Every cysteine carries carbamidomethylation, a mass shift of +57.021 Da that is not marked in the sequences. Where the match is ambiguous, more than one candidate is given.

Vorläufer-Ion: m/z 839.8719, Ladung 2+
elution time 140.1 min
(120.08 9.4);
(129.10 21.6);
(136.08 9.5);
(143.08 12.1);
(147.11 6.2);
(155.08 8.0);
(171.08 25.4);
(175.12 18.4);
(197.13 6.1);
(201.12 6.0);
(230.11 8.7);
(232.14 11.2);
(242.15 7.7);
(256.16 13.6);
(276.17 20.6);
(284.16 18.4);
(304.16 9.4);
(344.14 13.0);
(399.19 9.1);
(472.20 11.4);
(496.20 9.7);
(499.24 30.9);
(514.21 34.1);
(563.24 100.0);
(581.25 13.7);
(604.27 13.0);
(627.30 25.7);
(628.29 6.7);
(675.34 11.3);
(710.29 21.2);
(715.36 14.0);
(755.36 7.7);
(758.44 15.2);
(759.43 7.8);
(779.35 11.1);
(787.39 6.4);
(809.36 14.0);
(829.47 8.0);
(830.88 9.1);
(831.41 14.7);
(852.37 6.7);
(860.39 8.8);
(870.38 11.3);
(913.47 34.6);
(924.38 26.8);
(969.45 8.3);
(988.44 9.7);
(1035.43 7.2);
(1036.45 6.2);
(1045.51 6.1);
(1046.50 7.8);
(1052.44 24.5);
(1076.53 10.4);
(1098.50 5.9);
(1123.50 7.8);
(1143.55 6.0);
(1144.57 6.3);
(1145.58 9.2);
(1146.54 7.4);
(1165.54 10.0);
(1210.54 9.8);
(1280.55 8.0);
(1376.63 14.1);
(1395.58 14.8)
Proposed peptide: GPEGQSSWAN(deam)GWVM(ox)R
Confidence: toss-up, 55%
Alternatives: GPEGQSSWAN(deam)GW(ox)VMR [long shot, 15%]; something else [long shot, 30%]
The peaks do not settle the modification site.
Matched peaks for the first candidate: 175.12 = y1, 779.35 = y6, 1036.45 = y8, 1123.50 = y9, 1210.54 = y10, 1395.58 = y12, 155.08 = b2

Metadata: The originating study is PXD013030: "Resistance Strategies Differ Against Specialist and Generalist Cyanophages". Experimental condition: organism: Synechococcus; treatment: cyanophage infection. The proteins underwent trypsin digestion. The mass spectrometer used was Q Exactive, with HCD as the fragmentation method.